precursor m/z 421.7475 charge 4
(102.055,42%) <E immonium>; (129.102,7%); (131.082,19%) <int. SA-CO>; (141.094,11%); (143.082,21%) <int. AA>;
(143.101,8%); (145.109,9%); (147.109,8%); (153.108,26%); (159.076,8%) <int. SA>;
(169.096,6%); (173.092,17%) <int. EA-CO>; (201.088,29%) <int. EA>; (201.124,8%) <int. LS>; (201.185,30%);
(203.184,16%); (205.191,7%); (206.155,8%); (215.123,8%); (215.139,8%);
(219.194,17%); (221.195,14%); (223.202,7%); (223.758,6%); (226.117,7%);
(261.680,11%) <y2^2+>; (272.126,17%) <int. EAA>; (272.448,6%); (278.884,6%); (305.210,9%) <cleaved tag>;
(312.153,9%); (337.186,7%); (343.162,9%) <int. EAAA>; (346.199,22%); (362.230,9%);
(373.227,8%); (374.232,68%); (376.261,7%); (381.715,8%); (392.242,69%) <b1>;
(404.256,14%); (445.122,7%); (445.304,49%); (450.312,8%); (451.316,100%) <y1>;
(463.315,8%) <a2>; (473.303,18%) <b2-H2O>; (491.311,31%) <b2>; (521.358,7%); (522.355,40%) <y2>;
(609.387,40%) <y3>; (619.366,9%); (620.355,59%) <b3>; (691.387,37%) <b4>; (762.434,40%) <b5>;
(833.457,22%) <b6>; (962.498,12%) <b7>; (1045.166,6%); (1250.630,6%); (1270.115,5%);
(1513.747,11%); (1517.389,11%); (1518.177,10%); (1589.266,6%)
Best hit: [+304.2054]-SVEAAAELSAK[+304.2054] [99%]
Calculated monoisotopic mass: 1682.9664 Da; Precursor error: -3.3 ppm; Explained intensity: 57%; Bonds covered: 10 of 10; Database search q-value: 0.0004; From protein: Parathymosin (Ptms, P04550); Residues whose order the peaks leave open: none

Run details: The sample is from Rattus rattus. Digestion: trypsin. How were the spectra acquired? On LTQ Orbitrap Velos, using HCD.